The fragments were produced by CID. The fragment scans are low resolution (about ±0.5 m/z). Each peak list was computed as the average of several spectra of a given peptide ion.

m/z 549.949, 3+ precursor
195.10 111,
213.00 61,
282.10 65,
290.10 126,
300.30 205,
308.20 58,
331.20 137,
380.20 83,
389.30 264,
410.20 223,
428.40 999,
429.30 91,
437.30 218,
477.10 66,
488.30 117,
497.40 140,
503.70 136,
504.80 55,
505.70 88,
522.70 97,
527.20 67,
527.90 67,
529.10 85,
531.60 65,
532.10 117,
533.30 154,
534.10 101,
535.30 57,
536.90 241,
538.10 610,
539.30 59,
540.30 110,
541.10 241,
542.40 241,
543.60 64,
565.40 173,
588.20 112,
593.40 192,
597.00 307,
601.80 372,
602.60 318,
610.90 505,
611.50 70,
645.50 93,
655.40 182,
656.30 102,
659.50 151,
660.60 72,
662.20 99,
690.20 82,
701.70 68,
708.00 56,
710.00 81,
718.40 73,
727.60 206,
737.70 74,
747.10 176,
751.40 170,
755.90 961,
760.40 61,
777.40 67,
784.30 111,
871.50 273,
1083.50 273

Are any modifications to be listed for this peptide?
No, none.

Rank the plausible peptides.
- HGLEKPDSENIPPSK: near certain

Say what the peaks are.
331.20 is y3, 428.40 is y4, 655.40 is y6, 871.50 is y8, 1083.50 is y10, 542.40 is y10 2+, 727.60 is y13 2+, 755.90 is y14 2+, 195.10 is b2, 308.20 is b3, 437.30 is b4, 565.40 is b5, 777.40 is b7, 389.30 is b7 2+, 497.40 is b9 2+, 610.90 is b11 2+, 659.50 is b12 2+, 708.00 is b13 2+, 751.40 is b14 2+, 533.30 is y10-H2O 2+, 718.40 is y13-H2O 2+, 747.10 is y14-H2O 2+, 760.40 is b7-NH3, 380.20 is b7-H2O 2+, 488.30 is b9-H2O 2+, 601.80 is b11-H2O 2+, 429.30 is y4 13C, 656.30 is y6 13C

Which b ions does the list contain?
b2, b3, b4, b5, b7, b9, b11, b12, b13 and b14.

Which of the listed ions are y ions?
y3, y4, y6, y8, y10, y13 and y14.